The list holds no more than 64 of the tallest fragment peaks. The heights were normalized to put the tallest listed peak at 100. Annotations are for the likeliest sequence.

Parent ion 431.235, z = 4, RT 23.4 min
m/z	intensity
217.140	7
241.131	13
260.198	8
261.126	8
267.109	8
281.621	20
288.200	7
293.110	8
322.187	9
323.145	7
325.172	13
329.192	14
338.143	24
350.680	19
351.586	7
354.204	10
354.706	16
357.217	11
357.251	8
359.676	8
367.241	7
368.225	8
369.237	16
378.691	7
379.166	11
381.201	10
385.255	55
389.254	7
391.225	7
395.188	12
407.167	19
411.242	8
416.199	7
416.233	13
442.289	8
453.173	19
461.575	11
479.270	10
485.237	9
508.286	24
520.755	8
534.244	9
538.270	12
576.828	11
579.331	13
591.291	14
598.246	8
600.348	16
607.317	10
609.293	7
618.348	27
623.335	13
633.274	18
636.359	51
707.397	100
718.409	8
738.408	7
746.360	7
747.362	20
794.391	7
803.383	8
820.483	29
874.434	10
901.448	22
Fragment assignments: {"288.200": "y2", "322.187": "int. IAH", "323.145": "int. AGGH", "338.143": "int. AHE", "354.204": "y7++", "368.225": "y3-NH3", "385.255": "y3", "479.270": "y9++", "579.331": "y5", "607.317": "b6", "636.359": "y6", "707.397": "y7", "820.483": "y8"}
Best hit: GVIAHETGHLAGGHPIR (prob. 99%)
Modifications: none
Molecular formula: C75H120N26O21
Calculated mass: 1720.9121 Da
Matched intensity: 36%
Cleavages seen: 8 of 16
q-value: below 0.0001
Protein: Zinc metalloprotease (CCNA_01955, A0A0H3C7U4)
Protein positions: 107-123
Protein's organism: Caulobacter vibrioides
Precursor neutral mass: 1720.911 Da
Residues the ladder does not order: G1-E6, T7-G8, G13-H14, I16-R17

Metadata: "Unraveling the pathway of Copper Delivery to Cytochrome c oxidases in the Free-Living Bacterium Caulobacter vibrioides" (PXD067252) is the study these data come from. Origin (species): Caulobacter vibrioides NA1000. Recorded for this sample: strain: NA1000; material: whole cells. Digest: trypsin. Analysis was carried out on timsTOF Pro.